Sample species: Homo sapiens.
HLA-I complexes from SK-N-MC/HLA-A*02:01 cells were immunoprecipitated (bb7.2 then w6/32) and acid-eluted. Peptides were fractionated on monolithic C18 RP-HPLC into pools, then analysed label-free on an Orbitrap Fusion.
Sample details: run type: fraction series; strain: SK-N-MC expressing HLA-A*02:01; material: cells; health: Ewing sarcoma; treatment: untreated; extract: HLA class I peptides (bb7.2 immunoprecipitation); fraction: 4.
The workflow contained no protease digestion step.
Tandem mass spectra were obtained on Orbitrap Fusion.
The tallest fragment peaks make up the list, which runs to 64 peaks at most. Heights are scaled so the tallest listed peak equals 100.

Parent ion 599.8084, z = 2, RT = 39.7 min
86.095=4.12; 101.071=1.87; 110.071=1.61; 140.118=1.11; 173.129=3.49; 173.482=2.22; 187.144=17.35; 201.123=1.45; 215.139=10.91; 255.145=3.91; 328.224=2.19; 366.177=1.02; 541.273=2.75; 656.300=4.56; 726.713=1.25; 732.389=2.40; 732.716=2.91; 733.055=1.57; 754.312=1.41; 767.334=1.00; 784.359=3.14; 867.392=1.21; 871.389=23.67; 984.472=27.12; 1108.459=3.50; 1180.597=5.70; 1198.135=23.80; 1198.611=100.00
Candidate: TLISQDGTQHV
Match confidence: 99%
Modified residues: none
Chemical formula: C50H83N15O19
Monoisotopic mass: 1197.5990 Da
Precursor mass error: +2.7 ppm
Matched intensity: 82%
Bond coverage: 6 of 10
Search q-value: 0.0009
Source protein: Zinc finger protein 143 (ZNF143, P52747)
Neutral mass: 1197.602 Da
Matched peaks: prec = 1198.611; y9 = 984.472; y8 = 871.389; a2 = 187.144; b2 = 215.139; y6 = 656.300; imm. L/I = 86.095; y2 = 255.145; IS-CO internal = 173.129; y7 = 784.359; y5 = 541.273; b3 = 328.224; imm. Q = 101.071; imm. H = 110.071; IS internal = 201.123; y3-NH3 = 366.177; y7-NH3 = 767.334